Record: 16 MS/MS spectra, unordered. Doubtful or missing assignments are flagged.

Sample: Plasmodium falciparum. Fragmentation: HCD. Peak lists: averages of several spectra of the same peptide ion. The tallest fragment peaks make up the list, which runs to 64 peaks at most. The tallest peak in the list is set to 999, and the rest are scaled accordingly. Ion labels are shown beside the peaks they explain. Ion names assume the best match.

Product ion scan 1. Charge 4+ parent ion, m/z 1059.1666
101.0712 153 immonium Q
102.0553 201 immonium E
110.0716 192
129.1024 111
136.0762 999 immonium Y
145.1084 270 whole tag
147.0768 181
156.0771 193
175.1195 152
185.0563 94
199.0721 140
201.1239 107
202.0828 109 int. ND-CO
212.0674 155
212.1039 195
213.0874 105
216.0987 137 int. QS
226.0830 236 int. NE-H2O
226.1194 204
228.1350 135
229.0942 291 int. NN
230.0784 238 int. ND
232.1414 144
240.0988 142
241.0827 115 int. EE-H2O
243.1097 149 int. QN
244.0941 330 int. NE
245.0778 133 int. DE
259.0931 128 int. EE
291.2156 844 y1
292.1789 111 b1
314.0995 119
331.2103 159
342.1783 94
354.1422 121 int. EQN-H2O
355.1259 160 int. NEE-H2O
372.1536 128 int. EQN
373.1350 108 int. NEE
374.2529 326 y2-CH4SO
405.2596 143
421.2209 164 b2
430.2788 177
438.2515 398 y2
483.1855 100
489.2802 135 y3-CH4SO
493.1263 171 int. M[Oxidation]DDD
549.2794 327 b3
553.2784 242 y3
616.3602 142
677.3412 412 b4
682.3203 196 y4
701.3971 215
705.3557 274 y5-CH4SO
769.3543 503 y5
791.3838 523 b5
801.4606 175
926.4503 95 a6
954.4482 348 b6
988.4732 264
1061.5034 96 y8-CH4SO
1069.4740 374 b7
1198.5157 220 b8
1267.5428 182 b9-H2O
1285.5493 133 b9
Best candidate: [iTRAQ4plex]-FEQQNYDESYM[Oxidation]DDDYEQNEEFNDNNQSEDM[Oxidation]K[iTRAQ4plex] (highly likely)
Mods: an iTRAQ 4-plex tag on the N-terminus, oxidation on M11, oxidation on M30 and an iTRAQ 4-plex tag on K31; Backbone bonds with an ion: 14 of 30

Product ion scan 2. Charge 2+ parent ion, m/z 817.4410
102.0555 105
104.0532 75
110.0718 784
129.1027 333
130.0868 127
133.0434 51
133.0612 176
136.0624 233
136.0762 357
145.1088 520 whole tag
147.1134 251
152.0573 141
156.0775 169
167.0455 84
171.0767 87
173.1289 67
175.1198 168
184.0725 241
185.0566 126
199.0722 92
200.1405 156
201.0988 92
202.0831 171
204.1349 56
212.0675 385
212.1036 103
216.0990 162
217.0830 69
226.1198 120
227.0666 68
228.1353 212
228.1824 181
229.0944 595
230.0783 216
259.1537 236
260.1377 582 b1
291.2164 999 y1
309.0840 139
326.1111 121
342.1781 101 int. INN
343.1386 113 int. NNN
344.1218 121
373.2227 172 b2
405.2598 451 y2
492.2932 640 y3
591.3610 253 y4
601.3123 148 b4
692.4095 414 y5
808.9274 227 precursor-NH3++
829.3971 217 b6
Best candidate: [iTRAQ4plex]-DINNNNITVSNK[iTRAQ4plex] (almost certain)
Mods: an iTRAQ 4-plex tag on the N-terminus and an iTRAQ 4-plex tag on K12; Backbone bonds with an ion: 9 of 11

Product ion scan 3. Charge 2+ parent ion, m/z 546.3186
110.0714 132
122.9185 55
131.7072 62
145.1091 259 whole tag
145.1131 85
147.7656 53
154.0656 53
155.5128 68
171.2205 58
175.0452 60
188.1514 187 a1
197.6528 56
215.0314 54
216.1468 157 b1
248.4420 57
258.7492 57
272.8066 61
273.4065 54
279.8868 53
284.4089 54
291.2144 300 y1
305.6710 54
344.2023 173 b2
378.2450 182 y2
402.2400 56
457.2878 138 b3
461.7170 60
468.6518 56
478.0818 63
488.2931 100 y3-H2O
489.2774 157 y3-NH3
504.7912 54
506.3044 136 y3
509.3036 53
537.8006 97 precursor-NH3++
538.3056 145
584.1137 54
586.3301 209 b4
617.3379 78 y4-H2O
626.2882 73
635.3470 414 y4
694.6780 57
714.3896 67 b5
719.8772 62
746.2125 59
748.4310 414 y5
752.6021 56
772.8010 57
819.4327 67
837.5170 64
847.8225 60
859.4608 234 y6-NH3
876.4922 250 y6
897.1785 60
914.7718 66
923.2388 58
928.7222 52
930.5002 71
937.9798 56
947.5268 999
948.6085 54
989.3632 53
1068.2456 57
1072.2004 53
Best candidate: [iTRAQ4plex]-AQLEQSK[iTRAQ4plex] (almost certain)
Mods: an iTRAQ 4-plex tag on the N-terminus and an iTRAQ 4-plex tag on K7; Backbone bonds with an ion: 6 of 6

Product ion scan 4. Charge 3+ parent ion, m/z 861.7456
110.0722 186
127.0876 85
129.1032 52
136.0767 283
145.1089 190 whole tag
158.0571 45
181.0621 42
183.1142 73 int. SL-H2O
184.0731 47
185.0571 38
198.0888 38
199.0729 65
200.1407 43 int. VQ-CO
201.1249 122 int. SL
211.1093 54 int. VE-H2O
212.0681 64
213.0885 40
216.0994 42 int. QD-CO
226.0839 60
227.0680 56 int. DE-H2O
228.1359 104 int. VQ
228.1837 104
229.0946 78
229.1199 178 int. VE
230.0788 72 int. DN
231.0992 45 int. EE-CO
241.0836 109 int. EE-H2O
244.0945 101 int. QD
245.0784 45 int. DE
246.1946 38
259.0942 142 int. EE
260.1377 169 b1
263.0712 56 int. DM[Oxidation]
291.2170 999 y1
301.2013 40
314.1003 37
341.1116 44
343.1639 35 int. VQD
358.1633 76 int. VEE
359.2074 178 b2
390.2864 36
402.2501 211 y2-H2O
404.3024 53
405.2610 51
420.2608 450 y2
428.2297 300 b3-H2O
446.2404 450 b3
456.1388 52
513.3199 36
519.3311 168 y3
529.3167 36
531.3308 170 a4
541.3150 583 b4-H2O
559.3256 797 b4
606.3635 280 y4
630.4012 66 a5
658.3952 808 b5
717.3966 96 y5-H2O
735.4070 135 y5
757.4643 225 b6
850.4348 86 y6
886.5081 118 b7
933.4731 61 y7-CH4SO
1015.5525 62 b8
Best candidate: [iTRAQ4plex]-DVSLVVEEVQDNDM[Oxidation]DESVEK[iTRAQ4plex] (almost certain)
Mods: an iTRAQ 4-plex tag on the N-terminus, oxidation on M14 and an iTRAQ 4-plex tag on K20; Backbone bonds with an ion: 14 of 19

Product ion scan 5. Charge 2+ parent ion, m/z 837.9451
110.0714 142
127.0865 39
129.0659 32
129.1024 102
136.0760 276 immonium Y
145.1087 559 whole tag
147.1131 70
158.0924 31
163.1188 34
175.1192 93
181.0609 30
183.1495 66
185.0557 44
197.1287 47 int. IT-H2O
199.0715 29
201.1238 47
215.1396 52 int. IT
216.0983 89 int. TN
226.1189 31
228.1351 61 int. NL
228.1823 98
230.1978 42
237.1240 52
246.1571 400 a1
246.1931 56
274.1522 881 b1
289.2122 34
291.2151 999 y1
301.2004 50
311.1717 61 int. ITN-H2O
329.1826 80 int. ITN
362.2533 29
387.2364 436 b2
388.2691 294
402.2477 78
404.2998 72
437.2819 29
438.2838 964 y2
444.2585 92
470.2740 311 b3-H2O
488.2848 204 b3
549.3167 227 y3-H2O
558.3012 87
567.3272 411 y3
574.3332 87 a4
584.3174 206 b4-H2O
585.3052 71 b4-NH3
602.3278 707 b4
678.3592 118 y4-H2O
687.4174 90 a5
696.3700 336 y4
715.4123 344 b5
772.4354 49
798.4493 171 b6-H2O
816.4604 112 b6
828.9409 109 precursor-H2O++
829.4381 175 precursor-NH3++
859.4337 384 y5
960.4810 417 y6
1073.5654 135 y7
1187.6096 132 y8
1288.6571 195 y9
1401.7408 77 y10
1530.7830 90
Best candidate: [iTRAQ4plex]-EITNLTYEEFK[iTRAQ4plex] (almost certain)
Mods: an iTRAQ 4-plex tag on the N-terminus and an iTRAQ 4-plex tag on K11; Backbone bonds with an ion: 10 of 10; Source protein: Falcilysin (FLN, Q76NL8)

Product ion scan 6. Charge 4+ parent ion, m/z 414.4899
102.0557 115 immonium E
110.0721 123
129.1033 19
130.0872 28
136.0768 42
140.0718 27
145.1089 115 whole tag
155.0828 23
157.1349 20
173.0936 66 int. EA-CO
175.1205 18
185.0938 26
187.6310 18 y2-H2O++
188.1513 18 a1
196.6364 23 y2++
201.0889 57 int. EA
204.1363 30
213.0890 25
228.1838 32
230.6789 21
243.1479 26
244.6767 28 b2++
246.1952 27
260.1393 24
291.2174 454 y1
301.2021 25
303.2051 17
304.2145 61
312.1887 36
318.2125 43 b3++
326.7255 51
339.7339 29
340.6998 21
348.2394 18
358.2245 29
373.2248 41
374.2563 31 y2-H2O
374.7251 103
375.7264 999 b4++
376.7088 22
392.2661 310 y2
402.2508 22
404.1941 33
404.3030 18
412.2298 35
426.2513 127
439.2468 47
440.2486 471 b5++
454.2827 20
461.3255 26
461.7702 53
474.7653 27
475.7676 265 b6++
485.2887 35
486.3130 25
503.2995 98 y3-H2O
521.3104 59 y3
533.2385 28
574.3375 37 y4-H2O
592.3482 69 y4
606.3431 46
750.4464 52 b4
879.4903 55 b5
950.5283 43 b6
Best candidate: [iTRAQ4plex]-AK[iTRAQ4plex]FDEAIAETK[iTRAQ4plex] (almost certain)
Mods: an iTRAQ 4-plex tag on the N-terminus, an iTRAQ 4-plex tag on K2 and an iTRAQ 4-plex tag on K11; Backbone bonds with an ion: 9 of 10

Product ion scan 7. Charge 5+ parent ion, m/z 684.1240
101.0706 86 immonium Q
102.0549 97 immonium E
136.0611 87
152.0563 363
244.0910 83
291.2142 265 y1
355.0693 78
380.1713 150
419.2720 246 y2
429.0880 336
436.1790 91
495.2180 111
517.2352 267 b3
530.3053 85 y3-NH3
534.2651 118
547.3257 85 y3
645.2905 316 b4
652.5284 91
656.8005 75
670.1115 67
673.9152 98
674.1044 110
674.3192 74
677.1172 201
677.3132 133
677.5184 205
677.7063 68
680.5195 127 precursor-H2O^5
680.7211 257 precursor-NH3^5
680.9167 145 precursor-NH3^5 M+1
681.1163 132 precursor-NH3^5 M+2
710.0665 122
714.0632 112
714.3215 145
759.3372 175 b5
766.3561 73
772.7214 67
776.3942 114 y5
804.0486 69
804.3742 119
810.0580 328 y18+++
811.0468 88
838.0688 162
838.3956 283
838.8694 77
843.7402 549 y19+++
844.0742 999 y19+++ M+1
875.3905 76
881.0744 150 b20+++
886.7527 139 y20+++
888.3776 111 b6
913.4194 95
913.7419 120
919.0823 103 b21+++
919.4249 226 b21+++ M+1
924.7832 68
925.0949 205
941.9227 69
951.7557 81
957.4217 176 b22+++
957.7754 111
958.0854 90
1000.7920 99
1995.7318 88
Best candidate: [iTRAQ4plex]-ENEQNETNENDVHNK[iTRAQ4plex]TEQQANDQQK[iTRAQ4plex] (highly likely)
Mods: an iTRAQ 4-plex tag on the N-terminus, an iTRAQ 4-plex tag on K15 and an iTRAQ 4-plex tag on K25; Backbone bonds with an ion: 10 of 24

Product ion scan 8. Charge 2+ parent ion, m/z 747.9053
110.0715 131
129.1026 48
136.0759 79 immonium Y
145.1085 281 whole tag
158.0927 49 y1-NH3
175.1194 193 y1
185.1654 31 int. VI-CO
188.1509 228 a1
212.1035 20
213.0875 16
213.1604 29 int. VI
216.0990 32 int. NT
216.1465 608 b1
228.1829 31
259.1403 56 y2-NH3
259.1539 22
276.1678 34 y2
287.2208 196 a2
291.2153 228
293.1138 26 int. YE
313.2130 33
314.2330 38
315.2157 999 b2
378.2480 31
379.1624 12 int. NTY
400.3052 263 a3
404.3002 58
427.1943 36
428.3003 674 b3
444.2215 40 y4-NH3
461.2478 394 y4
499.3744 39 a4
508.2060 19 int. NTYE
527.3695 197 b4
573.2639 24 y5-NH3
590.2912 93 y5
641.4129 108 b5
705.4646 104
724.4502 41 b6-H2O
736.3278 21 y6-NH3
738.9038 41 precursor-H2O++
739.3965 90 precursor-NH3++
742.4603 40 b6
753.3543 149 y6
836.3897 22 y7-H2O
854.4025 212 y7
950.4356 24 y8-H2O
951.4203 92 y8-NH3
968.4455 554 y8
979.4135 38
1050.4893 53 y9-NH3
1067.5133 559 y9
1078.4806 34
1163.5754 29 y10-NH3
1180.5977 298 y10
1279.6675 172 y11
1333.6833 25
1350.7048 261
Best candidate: [iTRAQ4plex]-AVIVNTYEGQTR (almost certain)
Mods: an iTRAQ 4-plex tag on the N-terminus; Backbone bonds with an ion: 10 of 11

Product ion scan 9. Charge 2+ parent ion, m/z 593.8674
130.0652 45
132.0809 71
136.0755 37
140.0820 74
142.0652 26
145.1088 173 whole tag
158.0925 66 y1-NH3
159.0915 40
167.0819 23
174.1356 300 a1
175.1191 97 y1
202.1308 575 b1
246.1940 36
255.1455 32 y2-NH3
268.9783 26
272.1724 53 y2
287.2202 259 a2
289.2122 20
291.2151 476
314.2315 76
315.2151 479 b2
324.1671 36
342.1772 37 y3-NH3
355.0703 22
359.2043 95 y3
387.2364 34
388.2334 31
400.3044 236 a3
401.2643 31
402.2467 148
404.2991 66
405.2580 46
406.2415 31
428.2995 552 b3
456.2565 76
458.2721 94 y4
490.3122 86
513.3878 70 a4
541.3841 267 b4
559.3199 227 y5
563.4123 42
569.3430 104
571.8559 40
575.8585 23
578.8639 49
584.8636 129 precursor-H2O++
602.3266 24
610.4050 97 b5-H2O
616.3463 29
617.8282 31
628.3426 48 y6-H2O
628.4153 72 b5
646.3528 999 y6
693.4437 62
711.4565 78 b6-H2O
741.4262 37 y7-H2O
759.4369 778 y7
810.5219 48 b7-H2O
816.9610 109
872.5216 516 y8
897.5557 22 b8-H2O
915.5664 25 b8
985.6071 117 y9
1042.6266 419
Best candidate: [iTRAQ4plex]-GILLSTVSPR (almost certain)
Mods: an iTRAQ 4-plex tag on the N-terminus; Backbone bonds with an ion: 9 of 9

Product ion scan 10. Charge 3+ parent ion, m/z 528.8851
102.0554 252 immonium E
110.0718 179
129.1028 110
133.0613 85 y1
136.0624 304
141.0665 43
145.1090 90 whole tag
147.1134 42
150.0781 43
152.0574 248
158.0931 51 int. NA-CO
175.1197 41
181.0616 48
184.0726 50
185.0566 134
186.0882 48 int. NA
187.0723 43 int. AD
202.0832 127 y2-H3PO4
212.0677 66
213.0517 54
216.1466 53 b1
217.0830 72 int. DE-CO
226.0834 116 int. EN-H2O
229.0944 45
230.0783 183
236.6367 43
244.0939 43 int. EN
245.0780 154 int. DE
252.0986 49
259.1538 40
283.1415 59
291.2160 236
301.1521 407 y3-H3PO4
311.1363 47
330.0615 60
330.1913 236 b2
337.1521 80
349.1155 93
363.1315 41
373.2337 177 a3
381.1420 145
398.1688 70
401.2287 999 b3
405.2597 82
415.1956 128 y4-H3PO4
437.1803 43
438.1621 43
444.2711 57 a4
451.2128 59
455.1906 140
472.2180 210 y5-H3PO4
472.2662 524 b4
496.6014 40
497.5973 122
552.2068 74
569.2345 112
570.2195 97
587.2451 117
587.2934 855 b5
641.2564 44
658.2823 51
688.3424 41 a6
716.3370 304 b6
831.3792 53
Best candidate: [iTRAQ4plex]-ANAADENANGNVS[Phospho]N (almost certain)
Mods: an iTRAQ 4-plex tag on the N-terminus and phosphorylation on S13; Backbone bonds with an ion: 7 of 13

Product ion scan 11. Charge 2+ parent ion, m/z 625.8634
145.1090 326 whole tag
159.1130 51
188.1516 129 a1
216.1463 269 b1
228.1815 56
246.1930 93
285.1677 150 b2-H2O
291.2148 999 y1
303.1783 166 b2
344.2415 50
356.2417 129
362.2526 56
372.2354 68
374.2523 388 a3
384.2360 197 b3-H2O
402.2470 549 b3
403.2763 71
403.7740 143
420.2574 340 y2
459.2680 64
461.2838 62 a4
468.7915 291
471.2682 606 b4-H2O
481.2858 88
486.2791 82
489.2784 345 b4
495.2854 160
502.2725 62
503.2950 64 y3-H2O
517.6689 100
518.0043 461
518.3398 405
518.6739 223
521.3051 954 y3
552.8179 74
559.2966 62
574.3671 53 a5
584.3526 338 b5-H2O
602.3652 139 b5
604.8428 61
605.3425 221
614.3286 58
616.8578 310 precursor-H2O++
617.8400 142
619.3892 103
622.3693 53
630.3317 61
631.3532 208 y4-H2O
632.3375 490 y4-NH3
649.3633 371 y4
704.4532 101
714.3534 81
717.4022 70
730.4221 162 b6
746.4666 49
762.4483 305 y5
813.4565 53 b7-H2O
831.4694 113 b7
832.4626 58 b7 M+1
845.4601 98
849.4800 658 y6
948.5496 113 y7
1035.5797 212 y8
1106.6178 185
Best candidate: [iTRAQ4plex]-ASVSLQTEK[iTRAQ4plex] (almost certain)
Mods: an iTRAQ 4-plex tag on the N-terminus and an iTRAQ 4-plex tag on K9; Backbone bonds with an ion: 8 of 8

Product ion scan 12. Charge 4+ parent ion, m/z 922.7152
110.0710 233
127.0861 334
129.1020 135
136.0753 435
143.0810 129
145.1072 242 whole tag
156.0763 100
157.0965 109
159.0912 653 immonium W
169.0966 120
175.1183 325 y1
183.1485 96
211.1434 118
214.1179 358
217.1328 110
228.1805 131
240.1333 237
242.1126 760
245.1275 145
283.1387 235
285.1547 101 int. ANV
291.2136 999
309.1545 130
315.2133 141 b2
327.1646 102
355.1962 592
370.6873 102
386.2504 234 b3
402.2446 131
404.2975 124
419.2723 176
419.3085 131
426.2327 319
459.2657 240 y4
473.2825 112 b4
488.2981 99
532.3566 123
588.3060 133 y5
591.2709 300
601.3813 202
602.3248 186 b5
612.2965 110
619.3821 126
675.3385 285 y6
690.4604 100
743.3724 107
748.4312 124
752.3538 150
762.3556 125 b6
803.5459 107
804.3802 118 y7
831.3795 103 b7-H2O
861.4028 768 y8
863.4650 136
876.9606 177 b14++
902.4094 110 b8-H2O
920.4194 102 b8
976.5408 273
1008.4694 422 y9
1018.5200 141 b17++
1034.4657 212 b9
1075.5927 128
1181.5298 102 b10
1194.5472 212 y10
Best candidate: [iTRAQ4plex]-AVASEC[Carbamidomethyl]SANFVSIK[iTRAQ4plex]GPELLTMWFGESEANVR (almost certain)
Mods: an iTRAQ 4-plex tag on the N-terminus, carbamidomethylation on C6 and an iTRAQ 4-plex tag on K14; Backbone bonds with an ion: 18 of 30

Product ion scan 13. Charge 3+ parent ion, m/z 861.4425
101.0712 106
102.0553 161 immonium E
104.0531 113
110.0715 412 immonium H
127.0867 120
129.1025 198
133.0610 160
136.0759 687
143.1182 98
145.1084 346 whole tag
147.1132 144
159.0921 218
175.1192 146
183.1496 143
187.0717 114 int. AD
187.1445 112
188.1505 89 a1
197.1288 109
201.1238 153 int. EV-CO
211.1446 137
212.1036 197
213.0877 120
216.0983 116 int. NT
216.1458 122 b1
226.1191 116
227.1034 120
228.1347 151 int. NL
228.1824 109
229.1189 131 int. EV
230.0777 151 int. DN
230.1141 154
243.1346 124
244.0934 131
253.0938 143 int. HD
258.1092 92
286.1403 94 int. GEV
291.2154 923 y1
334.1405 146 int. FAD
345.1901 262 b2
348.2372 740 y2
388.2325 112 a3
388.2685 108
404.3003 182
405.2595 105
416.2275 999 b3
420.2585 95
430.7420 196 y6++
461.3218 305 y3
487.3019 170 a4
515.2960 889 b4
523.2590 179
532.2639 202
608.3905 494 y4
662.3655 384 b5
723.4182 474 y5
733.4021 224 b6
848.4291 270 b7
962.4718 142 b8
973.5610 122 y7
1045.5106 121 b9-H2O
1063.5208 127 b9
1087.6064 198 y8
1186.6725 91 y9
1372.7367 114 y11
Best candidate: [iTRAQ4plex]-AEAVFADNTFGEVNLHDFIGK[iTRAQ4plex] (almost certain)
Mods: an iTRAQ 4-plex tag on the N-terminus and an iTRAQ 4-plex tag on K21; Backbone bonds with an ion: 19 of 20

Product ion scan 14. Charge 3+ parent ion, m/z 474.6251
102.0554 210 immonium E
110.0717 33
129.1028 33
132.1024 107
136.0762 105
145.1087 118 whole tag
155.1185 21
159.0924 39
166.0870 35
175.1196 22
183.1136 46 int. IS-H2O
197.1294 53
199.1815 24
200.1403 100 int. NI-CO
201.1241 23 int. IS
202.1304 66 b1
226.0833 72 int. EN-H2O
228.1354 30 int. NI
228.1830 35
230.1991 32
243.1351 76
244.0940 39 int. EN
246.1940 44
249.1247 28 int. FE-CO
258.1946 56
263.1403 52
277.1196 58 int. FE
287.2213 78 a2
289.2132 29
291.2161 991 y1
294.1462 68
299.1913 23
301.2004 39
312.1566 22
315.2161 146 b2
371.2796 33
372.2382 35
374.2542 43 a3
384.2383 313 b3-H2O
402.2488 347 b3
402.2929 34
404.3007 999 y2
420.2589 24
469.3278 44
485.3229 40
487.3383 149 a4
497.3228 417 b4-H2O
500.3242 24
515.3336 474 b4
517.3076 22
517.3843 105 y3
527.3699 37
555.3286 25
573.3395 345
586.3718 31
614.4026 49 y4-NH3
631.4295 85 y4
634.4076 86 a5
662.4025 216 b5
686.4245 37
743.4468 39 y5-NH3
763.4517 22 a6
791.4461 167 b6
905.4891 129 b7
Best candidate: [iTRAQ4plex]-GISLFENILK[iTRAQ4plex] (almost certain)
Mods: an iTRAQ 4-plex tag on the N-terminus and an iTRAQ 4-plex tag on K10; Backbone bonds with an ion: 9 of 9

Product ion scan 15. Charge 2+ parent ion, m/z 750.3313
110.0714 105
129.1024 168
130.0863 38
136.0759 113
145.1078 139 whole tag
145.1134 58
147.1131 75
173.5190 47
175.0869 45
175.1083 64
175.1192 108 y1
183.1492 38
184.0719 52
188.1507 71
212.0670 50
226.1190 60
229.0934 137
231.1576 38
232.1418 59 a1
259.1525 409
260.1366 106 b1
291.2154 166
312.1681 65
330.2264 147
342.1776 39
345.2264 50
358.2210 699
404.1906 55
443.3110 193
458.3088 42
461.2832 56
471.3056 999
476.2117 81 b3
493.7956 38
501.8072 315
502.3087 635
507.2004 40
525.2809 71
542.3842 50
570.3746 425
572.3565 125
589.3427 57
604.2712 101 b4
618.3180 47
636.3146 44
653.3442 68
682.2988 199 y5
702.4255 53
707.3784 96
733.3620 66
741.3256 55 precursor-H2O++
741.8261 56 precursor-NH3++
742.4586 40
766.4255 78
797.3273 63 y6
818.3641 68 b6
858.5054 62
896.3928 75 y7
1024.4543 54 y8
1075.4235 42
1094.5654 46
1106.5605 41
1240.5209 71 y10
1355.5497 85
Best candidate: [iTRAQ4plex]-DSEQVDSWM[Oxidation]SR (more likely than not); alternatively [iTRAQ4plex]-DSEQVDSW[Oxidation]MSR (less likely)
The peaks do not settle the modification site.

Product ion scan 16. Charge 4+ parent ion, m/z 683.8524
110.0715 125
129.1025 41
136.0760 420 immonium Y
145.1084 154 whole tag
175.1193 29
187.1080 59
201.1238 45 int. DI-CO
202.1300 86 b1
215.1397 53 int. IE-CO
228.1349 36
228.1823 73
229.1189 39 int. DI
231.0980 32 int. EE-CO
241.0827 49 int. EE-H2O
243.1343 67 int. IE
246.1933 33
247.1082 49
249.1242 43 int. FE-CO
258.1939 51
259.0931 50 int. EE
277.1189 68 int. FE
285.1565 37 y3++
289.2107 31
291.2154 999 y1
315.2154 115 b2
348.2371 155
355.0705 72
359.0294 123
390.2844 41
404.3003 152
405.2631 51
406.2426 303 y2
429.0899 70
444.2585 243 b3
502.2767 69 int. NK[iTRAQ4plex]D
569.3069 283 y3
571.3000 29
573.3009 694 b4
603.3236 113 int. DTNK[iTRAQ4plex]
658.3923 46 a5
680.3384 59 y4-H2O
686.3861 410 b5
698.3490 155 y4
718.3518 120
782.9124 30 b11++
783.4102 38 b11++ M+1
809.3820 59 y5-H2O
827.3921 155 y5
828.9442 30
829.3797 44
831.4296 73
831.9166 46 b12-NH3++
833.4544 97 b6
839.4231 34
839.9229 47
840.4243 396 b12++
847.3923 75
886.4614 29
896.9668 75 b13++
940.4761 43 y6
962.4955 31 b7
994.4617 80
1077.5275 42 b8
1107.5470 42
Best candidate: [iTRAQ4plex]-GIEEIFEDTNK[iTRAQ4plex]DIIEEYDK[iTRAQ4plex] (almost certain)
Mods: an iTRAQ 4-plex tag on the N-terminus, an iTRAQ 4-plex tag on K11 and an iTRAQ 4-plex tag on K19; Backbone bonds with an ion: 16 of 18